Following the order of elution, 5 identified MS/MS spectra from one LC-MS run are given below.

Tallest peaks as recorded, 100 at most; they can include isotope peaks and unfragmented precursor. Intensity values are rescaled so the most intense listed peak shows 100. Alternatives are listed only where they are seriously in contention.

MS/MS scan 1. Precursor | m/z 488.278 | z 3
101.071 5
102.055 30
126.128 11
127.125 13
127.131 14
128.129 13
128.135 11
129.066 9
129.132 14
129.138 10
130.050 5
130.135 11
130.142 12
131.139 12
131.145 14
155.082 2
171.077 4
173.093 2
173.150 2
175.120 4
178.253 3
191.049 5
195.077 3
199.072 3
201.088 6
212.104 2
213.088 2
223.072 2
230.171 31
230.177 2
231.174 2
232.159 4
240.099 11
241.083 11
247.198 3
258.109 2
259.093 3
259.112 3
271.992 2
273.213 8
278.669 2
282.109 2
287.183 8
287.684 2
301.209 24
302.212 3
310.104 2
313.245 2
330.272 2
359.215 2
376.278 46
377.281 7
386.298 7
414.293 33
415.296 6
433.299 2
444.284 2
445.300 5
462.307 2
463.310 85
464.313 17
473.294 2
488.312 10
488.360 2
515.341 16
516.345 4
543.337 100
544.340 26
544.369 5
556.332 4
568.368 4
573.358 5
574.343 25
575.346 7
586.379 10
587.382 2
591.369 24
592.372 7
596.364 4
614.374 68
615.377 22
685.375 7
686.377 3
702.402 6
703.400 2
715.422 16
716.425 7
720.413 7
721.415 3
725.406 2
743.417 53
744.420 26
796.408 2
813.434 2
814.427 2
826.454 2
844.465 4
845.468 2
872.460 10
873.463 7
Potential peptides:
1. [TMT6plex]-ALEAEEQSK[TMT6plex] [0.99]
Peaks accounted for: 101.07 Q immonium, 102.06 E immonium, 126.13 reporter, 127.13 reporter, 127.13 reporter, 128.13 reporter, 128.14 reporter, 129.13 reporter, 129.14 reporter, 130.14 reporter, 130.14 reporter, 131.14 reporter, 131.15 reporter, 173.09 internal EA-CO, 201.09 internal EA, 230.17 intact tag, 231.17 intact tag isotope, 232.16 y2 2+, 240.10 internal EQ-H2O, 241.08 internal EE-H2O, 258.11 internal EQ, 259.09 internal EE, 273.21 a1, 287.18 y3-H2O 2+, 287.68 y3-H2O 2+ isotope, 301.21 b1, 302.21 b1 isotope, 376.28 y1, 377.28 y1 isotope, 386.30 a2, 414.29 b2, 415.30 b2 isotope, 445.30 y2-H2O, 463.31 y2, 464.31 y2 isotope, 515.34 a3, 516.35 a3 isotope, 543.34 b3, 544.34 b3 isotope, 573.36 y3-H2O, 574.34 y3-NH3, 575.35 y3-NH3 isotope, 586.38 a4, 587.38 a4 isotope, 591.37 y3, 592.37 y3 isotope, 596.36 b4-H2O, 614.37 b4, 615.38 b4 isotope, 702.40 y4-H2O, 703.40 y4-H2O isotope, 715.42 a5, 716.43 a5 isotope, 720.41 y4, 721.42 y4 isotope, 725.41 b5-H2O, 743.42 b5, 744.42 b5 isotope, 844.47 a6, 845.47 a6 isotope, 872.46 b6, 873.46 b6 isotope

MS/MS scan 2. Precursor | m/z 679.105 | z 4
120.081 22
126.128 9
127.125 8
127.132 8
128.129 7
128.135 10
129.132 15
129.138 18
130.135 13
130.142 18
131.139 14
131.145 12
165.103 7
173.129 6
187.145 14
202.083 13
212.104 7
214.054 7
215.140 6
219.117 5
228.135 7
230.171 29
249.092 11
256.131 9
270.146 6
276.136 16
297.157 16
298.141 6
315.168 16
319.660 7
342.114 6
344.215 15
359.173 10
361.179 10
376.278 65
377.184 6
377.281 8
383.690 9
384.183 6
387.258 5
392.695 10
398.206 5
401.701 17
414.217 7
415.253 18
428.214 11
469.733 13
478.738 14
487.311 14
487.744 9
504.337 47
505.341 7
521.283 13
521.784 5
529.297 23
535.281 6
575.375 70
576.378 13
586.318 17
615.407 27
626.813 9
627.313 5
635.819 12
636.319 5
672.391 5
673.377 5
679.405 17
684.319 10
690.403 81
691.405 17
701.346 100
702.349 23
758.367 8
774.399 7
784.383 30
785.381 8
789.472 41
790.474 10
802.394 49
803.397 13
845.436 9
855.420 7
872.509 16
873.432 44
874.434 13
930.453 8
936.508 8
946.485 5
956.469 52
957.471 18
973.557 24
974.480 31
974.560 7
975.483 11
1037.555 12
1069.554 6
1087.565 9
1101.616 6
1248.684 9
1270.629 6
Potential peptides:
1. [TMT6plex]-NANGDTATLNSIFQTM[Oxidation]VDAQK[TMT6plex] [0.99]
Peaks accounted for: 120.08 F immonium, 126.13 reporter, 127.13 reporter, 127.13 reporter, 128.13 reporter, 128.14 reporter, 129.13 reporter, 129.14 reporter, 130.14 reporter, 130.14 reporter, 131.14 reporter, 131.15 reporter, 187.15 internal TL-CO, 202.08 internal NS, 215.14 internal TL, 228.14 internal LN, 230.17 intact tag, 249.09 internal TM[Oxidation], 276.14 internal FQ, 297.16 internal LNS-H2O, 315.17 internal LNS, 344.22 b1, 359.17 internal FQT-H2O, 376.28 y1, 377.18 internal FQT, 377.28 y1 isotope, 387.26 a2, 415.25 b2, 487.31 y2-NH3, 504.34 y2, 505.34 y2 isotope, 529.30 b3, 575.38 y3, 576.38 y3 isotope, 586.32 b4, 672.39 y4-H2O, 673.38 y4-NH3, 684.32 b5-NH3, 690.40 y4, 691.41 y4 isotope, 701.35 b5, 702.35 b5 isotope, 774.40 a6, 784.38 b6-H2O, 785.38 b6-H2O isotope, 789.47 y5, 790.47 y5 isotope, 802.39 b6, 803.40 b6 isotope, 845.44 a7, 855.42 b7-H2O, 872.51 y6-CH4SO, 873.43 b7, 874.43 b7 isotope, 936.51 y6, 946.49 a8, 956.47 b8-H2O, 957.47 b8-H2O isotope, 973.56 y7-CH4SO, 974.48 b8, 974.56 y7-CH4SO isotope, 975.48 b8 isotope, 1037.56 y7, 1069.55 b9-H2O, 1087.57 b9, 1101.62 y8-CH4SO, 1248.68 y9-CH4SO, 1270.63 b11-H2O

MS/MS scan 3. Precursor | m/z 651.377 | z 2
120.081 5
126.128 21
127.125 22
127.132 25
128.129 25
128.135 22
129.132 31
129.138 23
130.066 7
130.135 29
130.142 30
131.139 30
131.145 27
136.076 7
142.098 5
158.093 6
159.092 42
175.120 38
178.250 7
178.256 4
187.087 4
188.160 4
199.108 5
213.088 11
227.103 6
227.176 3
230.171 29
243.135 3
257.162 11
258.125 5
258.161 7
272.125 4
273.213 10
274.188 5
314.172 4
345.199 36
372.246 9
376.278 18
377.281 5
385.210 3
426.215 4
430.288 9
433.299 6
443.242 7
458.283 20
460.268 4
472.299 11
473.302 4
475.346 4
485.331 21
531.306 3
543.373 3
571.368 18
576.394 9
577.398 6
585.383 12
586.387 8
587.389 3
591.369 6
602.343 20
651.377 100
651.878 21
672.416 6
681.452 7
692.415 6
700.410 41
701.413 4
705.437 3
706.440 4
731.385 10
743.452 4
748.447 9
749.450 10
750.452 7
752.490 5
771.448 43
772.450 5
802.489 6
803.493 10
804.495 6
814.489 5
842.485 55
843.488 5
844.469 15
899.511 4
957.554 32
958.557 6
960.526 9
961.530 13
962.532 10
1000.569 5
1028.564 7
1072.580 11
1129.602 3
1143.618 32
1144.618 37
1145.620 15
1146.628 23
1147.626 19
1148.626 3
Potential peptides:
1. [TMT6plex]-DILEAAWVR [0.99]
Peaks accounted for: 126.13 reporter, 127.13 reporter, 127.13 reporter, 128.13 reporter, 128.14 reporter, 129.13 reporter, 129.14 reporter, 130.14 reporter, 130.14 reporter, 131.14 reporter, 131.15 reporter, 158.09 y1-NH3, 159.09 W immonium, 175.12 y1, 227.18 internal IL, 230.17 intact tag, 243.14 internal LE, 257.16 y2-NH3, 258.13 internal AW, 272.13 internal EAA, 274.19 y2, 314.17 internal LEA, 345.20 b1, 385.21 internal LEAA, 430.29 a2, 443.24 y3-NH3, 458.28 b2, 460.27 y3, 531.31 y4, 543.37 a3, 571.37 b3, 602.34 y5, 651.38 prec 2+, 651.88 prec 2+ isotope, 672.42 a4, 700.41 b4, 701.41 b4 isotope, 731.39 y6, 743.45 a5, 771.45 b5, 772.45 b5 isotope, 814.49 a6, 842.49 b6, 843.49 b6 isotope, 844.47 y7, 957.55 y8, 958.56 y8 isotope, 1000.57 a7, 1028.56 b7

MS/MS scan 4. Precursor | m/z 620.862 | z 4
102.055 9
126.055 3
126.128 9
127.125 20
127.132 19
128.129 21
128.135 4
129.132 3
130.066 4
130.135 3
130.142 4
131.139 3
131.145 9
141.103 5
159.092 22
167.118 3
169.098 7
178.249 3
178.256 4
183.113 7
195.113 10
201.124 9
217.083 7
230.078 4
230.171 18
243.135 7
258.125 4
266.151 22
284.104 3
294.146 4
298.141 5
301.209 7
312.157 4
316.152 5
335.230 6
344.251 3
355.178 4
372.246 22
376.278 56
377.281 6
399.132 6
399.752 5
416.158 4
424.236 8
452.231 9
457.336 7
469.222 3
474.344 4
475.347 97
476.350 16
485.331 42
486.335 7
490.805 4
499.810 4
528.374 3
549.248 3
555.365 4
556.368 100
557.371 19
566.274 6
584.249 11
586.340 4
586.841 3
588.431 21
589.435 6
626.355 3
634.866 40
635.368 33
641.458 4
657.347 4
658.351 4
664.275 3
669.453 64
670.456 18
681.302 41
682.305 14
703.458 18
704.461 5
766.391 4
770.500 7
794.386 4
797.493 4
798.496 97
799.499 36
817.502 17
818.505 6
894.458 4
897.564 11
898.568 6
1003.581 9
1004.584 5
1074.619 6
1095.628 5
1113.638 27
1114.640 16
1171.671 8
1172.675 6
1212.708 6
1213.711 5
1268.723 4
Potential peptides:
1. [TMT6plex]-AAIALEVTDVPPAWNDIVK[TMT6plex] [0.99]
Peaks accounted for: 102.06 E immonium, 126.13 reporter, 127.13 reporter, 127.13 reporter, 128.13 reporter, 128.14 reporter, 129.13 reporter, 130.14 reporter, 130.14 reporter, 131.14 reporter, 131.15 reporter, 141.10 internal PA-CO, 159.09 W immonium, 167.12 internal PP-CO, 169.10 internal PA, 183.11 internal VT-H2O, 195.11 internal PP, 201.12 internal VT, 217.08 internal TD, 230.08 internal ND, 230.17 intact tag, 243.14 internal LE, 258.13 internal AW, 266.15 internal PPA, 298.14 internal VTD-H2O, 301.21 b1, 312.16 internal DVP, 316.15 internal VTD, 344.25 a2, 355.18 internal PAW, 372.25 b2, 376.28 y1, 377.28 y1 isotope, 416.16 internal WND, 452.23 internal PPAW, 457.34 a3, 469.22 internal PAWN, 475.35 y2, 476.35 y2 isotope, 485.33 b3, 486.34 b3 isotope, 528.37 a4, 556.37 b4, 557.37 b4 isotope, 566.27 internal PPAWN, 584.25 internal PAWND, 586.34 y8 2+, 586.84 y8 2+ isotope, 588.43 y3, 589.44 y3 isotope, 626.36 y9-NH3 2+, 634.87 y9 2+, 635.37 y9 2+ isotope, 641.46 a5, 669.45 b5, 670.46 b5 isotope, 681.30 internal PPAWND, 682.31 internal PPAWND isotope, 703.46 y4, 704.46 y4 isotope, 770.50 a6, 798.50 b6, 799.50 b6 isotope, 817.50 y5, 818.51 y5 isotope, 897.56 b7, 898.57 b7 isotope, 1003.58 y6, 1004.58 y6 isotope, 1074.62 y7, 1095.63 b9-H2O, 1113.64 b9, 1114.64 b9 isotope, 1171.67 y8, 1172.68 y8 isotope, 1212.71 b10, 1213.71 b10 isotope, 1268.72 y9

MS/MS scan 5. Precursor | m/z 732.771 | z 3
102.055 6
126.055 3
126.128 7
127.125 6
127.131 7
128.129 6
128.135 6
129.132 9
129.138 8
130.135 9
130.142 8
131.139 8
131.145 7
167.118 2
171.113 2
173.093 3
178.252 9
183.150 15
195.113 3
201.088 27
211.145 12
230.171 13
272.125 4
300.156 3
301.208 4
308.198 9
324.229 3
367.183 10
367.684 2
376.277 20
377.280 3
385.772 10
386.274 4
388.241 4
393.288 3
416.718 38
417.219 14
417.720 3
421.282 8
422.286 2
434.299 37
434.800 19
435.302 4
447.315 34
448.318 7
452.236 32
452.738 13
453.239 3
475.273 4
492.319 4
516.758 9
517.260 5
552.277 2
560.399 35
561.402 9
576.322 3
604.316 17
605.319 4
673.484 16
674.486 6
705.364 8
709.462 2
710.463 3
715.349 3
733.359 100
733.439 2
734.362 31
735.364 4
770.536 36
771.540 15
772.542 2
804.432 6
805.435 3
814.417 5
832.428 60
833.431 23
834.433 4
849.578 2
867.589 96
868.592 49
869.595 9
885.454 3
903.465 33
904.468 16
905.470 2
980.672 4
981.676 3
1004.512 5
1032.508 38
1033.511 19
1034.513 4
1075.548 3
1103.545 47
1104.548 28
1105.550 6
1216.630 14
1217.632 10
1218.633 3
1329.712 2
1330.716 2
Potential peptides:
1. [TMT6plex]-ASSEEVAEALLPPLLAK[TMT6plex] [0.99]
Peaks accounted for: 102.06 E immonium, 126.13 reporter, 127.13 reporter, 127.13 reporter, 128.13 reporter, 128.14 reporter, 129.13 reporter, 129.14 reporter, 130.14 reporter, 130.14 reporter, 131.14 reporter, 131.15 reporter, 167.12 internal PP-CO, 171.11 internal VA, 173.09 internal AE-CO, 183.15 internal LP-CO, 195.11 internal PP, 201.09 internal AE, 211.15 internal LP, 230.17 intact tag, 272.13 internal AEA, 300.16 internal EVA, 301.21 b1, 308.20 internal LPP, 324.23 internal LLP, 376.28 y1, 377.28 y1 isotope, 385.77 y5 2+, 386.27 y5 2+ isotope, 388.24 b2, 421.28 internal LLPP, 422.29 internal LLPP isotope, 434.30 y6 2+, 434.80 y6 2+ isotope, 435.30 y6 2+ 2nd isotope, 447.32 y2, 448.32 y2 isotope, 475.27 b3, 492.32 internal PPLLA, 560.40 y3, 561.40 y3 isotope, 576.32 a4, 604.32 b4, 605.32 b4 isotope, 673.48 y4, 674.49 y4 isotope, 715.35 b5-H2O, 770.54 y5, 771.54 y5 isotope, 772.54 y5 2nd isotope, 804.43 a6, 805.44 a6 isotope, 814.42 b6-H2O, 832.43 b6, 833.43 b6 isotope, 834.43 b6 2nd isotope, 867.59 y6, 868.59 y6 isotope, 869.60 y6 2nd isotope, 885.45 b7-H2O, 903.47 b7, 904.47 b7 isotope, 905.47 b7 2nd isotope, 980.67 y7, 981.68 y7 isotope, 1004.51 a8, 1032.51 b8, 1033.51 b8 isotope, 1034.51 b8 2nd isotope, 1075.55 a9, 1103.55 b9, 1104.55 b9 isotope, 1105.55 b9 2nd isotope, 1216.63 b10, 1217.63 b10 isotope, 1218.63 b10 2nd isotope, 1329.71 b11, 1330.72 b11 isotope

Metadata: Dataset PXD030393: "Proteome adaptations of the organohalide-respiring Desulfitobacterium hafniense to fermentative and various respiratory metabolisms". Species: Desulfitobacterium hafniense DCB-2. The protease used was trypsin. Recorded with HCD fragmentation (instrument: Orbitrap Fusion Lumos).